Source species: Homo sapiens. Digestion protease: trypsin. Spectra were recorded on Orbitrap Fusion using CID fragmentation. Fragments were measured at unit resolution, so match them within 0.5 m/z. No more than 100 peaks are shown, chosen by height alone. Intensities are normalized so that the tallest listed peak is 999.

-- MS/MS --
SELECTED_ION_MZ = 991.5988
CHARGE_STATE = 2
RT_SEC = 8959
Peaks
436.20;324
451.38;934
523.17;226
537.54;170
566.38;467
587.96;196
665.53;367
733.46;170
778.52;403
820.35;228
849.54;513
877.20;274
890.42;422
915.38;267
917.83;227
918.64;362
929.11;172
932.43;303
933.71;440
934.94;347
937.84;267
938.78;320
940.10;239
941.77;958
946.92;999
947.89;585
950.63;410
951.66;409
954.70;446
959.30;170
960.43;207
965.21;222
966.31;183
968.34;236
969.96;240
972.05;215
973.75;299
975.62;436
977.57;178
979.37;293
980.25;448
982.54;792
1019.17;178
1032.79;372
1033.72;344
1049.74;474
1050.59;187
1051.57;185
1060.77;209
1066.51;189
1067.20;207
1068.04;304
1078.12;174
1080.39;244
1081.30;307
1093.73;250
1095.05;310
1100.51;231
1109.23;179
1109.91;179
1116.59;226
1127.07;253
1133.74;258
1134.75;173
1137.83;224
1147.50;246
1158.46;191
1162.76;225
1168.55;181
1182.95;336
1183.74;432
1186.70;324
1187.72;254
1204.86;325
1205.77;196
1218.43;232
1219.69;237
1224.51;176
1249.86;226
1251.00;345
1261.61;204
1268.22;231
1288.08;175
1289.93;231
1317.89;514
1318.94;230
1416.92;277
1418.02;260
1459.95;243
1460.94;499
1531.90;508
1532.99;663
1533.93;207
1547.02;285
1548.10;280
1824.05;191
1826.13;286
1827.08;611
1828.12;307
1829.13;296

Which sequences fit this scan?
[+304.2071]-MSPLSIVTALVDK[+304.2071]
P(correct): 99%

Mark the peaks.
436.20 is b1, 451.38 is y1, 566.38 is y2, 665.53 is y3, 733.46 is b4, 778.52 is y4, 849.54 is y5, 950.63 is y6, 982.54 is precursor-H2O^2, 1032.79 is b7, 1049.74 is y7, 1050.59 is y7+i, 1133.74 is b8, 1134.75 is b8+i, 1162.76 is y8, 1186.70 is b9-H2O, 1187.72 is b9-H2O+i, 1204.86 is b9, 1205.77 is b9+i, 1249.86 is y9, 1317.89 is b10, 1318.94 is b10+i, 1416.92 is b11, 1418.02 is b11+i, 1459.95 is y11, 1531.90 is b12, 1547.02 is y12, 1548.10 is y12+i